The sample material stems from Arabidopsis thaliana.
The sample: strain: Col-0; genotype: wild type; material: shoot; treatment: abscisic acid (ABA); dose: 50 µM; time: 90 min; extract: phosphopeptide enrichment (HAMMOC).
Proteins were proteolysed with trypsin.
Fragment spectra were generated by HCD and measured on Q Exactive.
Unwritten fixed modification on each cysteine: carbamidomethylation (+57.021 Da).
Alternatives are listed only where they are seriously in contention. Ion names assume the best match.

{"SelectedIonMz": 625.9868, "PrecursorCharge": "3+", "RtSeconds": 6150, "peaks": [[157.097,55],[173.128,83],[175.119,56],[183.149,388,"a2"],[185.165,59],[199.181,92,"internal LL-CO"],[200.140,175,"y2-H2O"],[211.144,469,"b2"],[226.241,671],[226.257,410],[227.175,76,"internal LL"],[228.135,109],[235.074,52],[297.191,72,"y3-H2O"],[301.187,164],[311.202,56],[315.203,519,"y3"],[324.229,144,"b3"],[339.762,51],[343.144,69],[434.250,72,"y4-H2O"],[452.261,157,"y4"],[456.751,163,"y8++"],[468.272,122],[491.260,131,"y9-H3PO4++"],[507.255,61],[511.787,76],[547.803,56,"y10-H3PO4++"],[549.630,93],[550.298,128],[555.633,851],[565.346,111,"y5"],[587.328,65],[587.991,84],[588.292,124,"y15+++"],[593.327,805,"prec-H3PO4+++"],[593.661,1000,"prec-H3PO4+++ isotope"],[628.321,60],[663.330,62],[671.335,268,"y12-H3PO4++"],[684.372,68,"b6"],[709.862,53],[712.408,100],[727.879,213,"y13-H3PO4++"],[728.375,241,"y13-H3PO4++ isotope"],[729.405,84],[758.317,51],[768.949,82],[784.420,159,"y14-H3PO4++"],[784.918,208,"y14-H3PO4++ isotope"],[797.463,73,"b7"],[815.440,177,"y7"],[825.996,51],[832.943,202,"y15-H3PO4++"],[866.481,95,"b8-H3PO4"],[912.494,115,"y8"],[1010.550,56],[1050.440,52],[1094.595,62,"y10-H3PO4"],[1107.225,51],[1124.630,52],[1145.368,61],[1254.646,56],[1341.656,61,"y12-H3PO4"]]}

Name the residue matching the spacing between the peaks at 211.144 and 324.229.
The match is leucine or isoleucine (L/I): gap 113.085, residue mass 113.084.

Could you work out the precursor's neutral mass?
1874.939 Da, where the mass equals 3 times (m/z − 1.00728).

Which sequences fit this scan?
LPLLSCLS[Phospho]PSYIHPAK
Certainty: firm, 99%